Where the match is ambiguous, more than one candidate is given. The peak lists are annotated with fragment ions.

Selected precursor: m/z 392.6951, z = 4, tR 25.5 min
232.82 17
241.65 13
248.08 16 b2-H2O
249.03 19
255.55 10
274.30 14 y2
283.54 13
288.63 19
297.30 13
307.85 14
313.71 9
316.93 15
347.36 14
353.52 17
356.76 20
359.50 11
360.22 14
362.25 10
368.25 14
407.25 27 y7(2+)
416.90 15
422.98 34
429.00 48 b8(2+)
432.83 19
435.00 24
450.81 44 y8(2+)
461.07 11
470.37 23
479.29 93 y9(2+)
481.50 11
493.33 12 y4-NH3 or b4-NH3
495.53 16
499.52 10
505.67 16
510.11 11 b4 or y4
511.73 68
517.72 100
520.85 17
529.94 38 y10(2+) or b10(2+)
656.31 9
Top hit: QHPFTGSTSN(deam)HVVR
Assignment confidence: probable
Other candidates: none
Chemical formula: C67H102N22O22
Precursor error: -1.7 ppm
Share of listed intensity explained: 33%
Bonds covered: 5 of 13
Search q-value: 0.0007
Neutral mass: 1566.751 Da

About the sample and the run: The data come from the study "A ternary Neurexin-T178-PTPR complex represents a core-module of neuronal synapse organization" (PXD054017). The study's record names Mus musculus and Rattus norvegicus. The peptides come from proteins digested with trypsin. Precursor fragmentation: CID. MS2 resolution: low (0.5 m/z tolerance).